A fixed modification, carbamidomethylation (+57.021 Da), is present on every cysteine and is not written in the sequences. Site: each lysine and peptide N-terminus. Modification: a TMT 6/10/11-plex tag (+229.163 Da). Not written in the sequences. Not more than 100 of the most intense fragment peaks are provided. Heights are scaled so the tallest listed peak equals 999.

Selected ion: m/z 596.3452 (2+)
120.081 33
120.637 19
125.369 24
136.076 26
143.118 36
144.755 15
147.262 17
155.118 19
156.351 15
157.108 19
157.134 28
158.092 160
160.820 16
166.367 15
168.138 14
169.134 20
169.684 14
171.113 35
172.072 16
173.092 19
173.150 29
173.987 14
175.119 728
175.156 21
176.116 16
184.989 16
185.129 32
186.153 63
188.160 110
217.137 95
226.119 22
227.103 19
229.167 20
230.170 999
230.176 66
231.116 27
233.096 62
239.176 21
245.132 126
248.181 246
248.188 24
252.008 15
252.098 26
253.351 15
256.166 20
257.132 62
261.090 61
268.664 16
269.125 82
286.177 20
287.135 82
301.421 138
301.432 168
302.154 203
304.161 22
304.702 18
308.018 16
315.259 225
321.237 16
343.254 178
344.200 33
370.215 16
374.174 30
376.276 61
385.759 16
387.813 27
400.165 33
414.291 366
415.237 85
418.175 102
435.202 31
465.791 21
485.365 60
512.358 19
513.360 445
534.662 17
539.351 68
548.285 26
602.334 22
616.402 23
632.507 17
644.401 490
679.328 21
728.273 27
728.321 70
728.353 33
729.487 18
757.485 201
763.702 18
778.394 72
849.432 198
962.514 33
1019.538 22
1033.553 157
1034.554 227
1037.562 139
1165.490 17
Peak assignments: y1 (175.119), y2 (304.161), y3 (435.202), y4 (548.285), y5 (679.328), y6 (778.394), y7 (849.432), b1 (343.254), b2 (414.291), b3 (513.360), b4 (644.401), b5 (757.485), y1-18 (157.108), y1-17 (158.092), y2-17 (287.135), y3-17 (418.175), a1 (315.259), a3 (485.365), a4 (616.402), a5 (729.487), int. AV-28 (143.118), int. AV (171.113), int. ML-28 (217.137), int. VM (231.116), int. ME-28 (233.096), int. ML (245.132), int. ME (261.090), int. AVM (302.154), int. VML (344.200), int. LME (374.174), int. AVML (415.237), cleaved tag (230.170)
Call: IAVMLMER 99%
Formula: C49[13C]4H95N12[15N]O13S2
Explained intensity: 66%
Bonds covered: 7 of 7
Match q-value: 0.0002
Source protein: Disco interacting protein 2 homolog C (Dip2c, E9PWR4)
Protein positions: 1015-1022
Taxon: Mus musculus
Precursor neutral mass: 1190.676 Da
Residues whose order the peaks leave open: none

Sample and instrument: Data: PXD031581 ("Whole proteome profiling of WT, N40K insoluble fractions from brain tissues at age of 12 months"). Organism of origin: Mus musculus. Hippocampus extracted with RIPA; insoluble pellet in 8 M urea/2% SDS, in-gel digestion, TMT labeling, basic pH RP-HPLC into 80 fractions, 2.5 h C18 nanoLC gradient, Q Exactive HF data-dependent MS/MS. Recorded for this sample: run type: fraction series; material: hippocampus; time: 12 months of age; extract: RIPA-insoluble fraction (8 M urea, 2% SDS); tmt mix: wild type and N40K transgenic; fraction: 33. Enzyme used for proteolysis: trypsin. Spectra were acquired by HCD fragmentation; the instrument was Q Exactive HF.